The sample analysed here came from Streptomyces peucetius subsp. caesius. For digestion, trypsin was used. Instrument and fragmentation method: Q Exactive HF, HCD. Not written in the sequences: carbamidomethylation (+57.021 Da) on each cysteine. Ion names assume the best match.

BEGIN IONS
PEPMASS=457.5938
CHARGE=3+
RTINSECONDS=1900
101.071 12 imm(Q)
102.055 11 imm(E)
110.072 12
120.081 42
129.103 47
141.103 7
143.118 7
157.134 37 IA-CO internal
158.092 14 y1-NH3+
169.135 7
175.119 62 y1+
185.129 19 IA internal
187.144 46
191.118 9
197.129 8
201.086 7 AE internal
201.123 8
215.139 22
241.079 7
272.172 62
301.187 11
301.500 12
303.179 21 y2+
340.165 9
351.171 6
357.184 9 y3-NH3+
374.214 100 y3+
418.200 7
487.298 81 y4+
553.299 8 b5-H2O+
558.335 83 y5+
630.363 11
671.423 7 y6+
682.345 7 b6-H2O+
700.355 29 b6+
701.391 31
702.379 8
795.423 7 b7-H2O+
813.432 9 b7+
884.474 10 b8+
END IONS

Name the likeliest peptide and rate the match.
LKAEEEIAIAQR
How sure: 95%

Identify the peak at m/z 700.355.
m/z 700.355 = b6+; the first 6 residues (LKAEEE), charge 1+.

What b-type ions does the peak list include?
b6, b7 and b8.

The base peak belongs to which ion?
m/z 374.214 is assigned as y3+, that is, the last 3 residues (AQR), charge 1+.

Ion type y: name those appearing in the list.
y1, y2, y3, y4, y5 and y6.